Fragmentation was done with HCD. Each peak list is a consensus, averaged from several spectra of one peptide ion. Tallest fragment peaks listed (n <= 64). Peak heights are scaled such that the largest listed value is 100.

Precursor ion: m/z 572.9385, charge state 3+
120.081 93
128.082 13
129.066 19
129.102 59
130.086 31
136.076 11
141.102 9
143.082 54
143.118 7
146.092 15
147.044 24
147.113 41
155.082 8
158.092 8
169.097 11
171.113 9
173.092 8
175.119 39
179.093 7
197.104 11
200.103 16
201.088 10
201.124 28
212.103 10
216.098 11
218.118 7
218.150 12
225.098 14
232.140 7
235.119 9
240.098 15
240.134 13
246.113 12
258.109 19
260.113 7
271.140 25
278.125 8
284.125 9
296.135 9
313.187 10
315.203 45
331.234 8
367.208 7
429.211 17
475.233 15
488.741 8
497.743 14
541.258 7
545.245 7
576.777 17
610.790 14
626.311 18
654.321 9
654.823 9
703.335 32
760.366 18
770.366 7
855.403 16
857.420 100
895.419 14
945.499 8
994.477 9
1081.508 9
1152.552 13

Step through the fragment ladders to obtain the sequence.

Precursor at m/z 572.9385 and 3+, hence neutral mass 1715.794 Da.

Starting from water plus a proton (19.018), the y series reads from the C-terminus:
y1 147.113: +128.095 = K
y2 218.150: +71.037 = A
y3 315.203: +97.053 = P
y? 475.233: +160.030 = a gap consistent with C + G
y? 760.366: +285.133 = a gap consistent with E + R, or V + W
y? 857.420: +97.054 = P
y? 994.477: +137.057 = H
y? 1081.508: +87.031 = S
y? 1152.552: +71.044 = A
From the last y ion to the intact peptide (MH+): 564.25 = a stretch of undetermined residues

Reading the b ions from the N-terminus, with a proton (1.007) as the start:
b2 143.082: +142.075 = a gap consistent with A + A
b3 271.140: +128.058 = Q

The complement of y 1152.552 lies 294.12 from b 271.140: a gap consistent with F + M(+15.99), or M + Y

These steps get as far as [gap 142.075]Q[gap 294.12]ASHP[gap 285.133][gap 160.030]PAK, leaving the gaps open.

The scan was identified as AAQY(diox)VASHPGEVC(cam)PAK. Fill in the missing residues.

The gap of 142.075 is AA, calculated 142.074.
The gap of 294.12 is Y(diox)V, calculated 294.122.
The gap of 285.133 is GEV, calculated 285.132.
The gap of 160.030 is C(cam), calculated 160.031.
Whole peptide: calculated 1715.794 Da, measured 1715.794.

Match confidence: near certain, 99%
Fragment matches: 857.420 is y8 | 129.102 is y1-H2O | 143.082 is b2 | 315.203 is y3 | 147.113 is y1 | 130.086 is y1-NH3 | 201.124 is y2-NH3 | 271.140 is b3 | 760.366 is y7 | 626.311 is y12++ | 429.211 is y8++ | 576.777 is y11++ | 200.103 is internal AQ | 475.233 is y4 | 225.098 is internal SH | 497.743 is y9++ | 1152.552 is y11 | 218.150 is y2 | 197.104 is internal SH-CO | 169.097 is internal PA | 136.076 is Y immonium | 994.477 is y9 | 141.102 is internal PA-CO | 171.113 is internal VA | 1081.508 is y10 | 296.135 is internal ASH | 235.119 is internal HP | 284.125 is internal PGE | 488.741 is y9-H2O++ | 155.082 is internal PG | 278.125 is internal ASH-H2O | 143.118 is internal VA-CO | 541.258 is y10++